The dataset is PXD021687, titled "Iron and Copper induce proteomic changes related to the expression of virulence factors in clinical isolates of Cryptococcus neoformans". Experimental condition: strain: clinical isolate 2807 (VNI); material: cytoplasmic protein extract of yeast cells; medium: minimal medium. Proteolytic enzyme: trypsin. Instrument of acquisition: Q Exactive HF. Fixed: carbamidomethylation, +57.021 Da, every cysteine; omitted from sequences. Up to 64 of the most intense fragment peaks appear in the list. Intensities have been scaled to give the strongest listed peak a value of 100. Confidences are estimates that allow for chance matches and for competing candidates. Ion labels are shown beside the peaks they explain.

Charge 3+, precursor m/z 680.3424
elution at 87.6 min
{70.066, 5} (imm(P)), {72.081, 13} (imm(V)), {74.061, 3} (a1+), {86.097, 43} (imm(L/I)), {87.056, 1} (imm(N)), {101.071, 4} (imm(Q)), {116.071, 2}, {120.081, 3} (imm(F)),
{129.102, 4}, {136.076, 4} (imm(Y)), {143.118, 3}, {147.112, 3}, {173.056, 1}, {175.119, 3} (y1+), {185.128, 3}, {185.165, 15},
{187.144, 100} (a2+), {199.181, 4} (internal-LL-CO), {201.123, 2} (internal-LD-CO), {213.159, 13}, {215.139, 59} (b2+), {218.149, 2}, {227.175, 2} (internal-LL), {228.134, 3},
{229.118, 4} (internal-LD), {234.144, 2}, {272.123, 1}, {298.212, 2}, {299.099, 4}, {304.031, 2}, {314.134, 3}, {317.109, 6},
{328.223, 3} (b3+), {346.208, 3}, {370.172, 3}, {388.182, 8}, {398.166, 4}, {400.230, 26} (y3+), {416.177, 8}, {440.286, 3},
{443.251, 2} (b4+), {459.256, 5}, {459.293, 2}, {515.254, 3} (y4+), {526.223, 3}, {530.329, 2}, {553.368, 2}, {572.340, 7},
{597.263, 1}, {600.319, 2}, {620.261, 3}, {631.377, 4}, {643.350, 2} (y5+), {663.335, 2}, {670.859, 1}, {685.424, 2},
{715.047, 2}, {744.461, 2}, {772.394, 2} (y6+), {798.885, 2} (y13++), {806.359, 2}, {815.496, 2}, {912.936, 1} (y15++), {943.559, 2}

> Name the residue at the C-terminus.
R, that is, arginine.

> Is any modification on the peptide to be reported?
No, none.

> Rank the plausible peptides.
TLLDSNFDVYVEKDPQR (prob. 0.99)
Looks chimeric with: DGSGVGAALTALQAK [z=2] - y1+ 147.112, b2+ 173.056, y2+ 218.149, b4+ 317.109, y3+ 346.208, b5+ 416.177, y4+ 459.293, y5+ 530.329, y6+ 631.377, y7+ 744.461, y8+ 815.496, y10+ 943.559